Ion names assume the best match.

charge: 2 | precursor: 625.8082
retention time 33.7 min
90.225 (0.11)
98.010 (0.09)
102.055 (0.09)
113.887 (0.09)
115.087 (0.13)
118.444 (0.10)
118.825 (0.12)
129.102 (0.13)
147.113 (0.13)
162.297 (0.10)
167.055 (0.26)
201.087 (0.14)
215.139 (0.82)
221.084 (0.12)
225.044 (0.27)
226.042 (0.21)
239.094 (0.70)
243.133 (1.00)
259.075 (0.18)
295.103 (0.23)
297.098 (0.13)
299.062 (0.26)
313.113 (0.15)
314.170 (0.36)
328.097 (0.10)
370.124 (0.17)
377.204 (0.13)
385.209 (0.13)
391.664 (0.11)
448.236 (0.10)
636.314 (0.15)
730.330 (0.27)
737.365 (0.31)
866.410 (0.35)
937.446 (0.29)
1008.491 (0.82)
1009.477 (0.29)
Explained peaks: 102.055 (immonium E), 129.102 (y1-H2O), 147.113 (y1), 201.087 (internal-EA), 215.139 (a2), 243.133 (b2), 314.170 (b3), 377.204 (y3), 385.209 (b4), 448.236 (y4), 636.314 (y6), 737.365 (y7), 866.410 (y8), 937.446 (y9), 1008.491 (y10)
Putative peptide: LEAAETSTATEK
Estimated probability: 99%
Molecular formula: C51H87N13O23
Precursor error: -1.5 ppm
Explained intensity: 54%
Cleavages seen: 8 of 11
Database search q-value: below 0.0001
Observed mass: 1249.602 Da

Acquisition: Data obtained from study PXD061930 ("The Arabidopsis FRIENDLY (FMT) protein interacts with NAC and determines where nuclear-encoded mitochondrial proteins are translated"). Organism(s): Arabidopsis thaliana. Sample details: material: seedlings; time: 8 days growth, 6 h biotin labelling; medium: liquid medium; extract: streptavidin-purified biotinylated proteins, on-bead trypsin digest. Proteins were cut into peptides with trypsin. Spectra from Q Exactive Plus.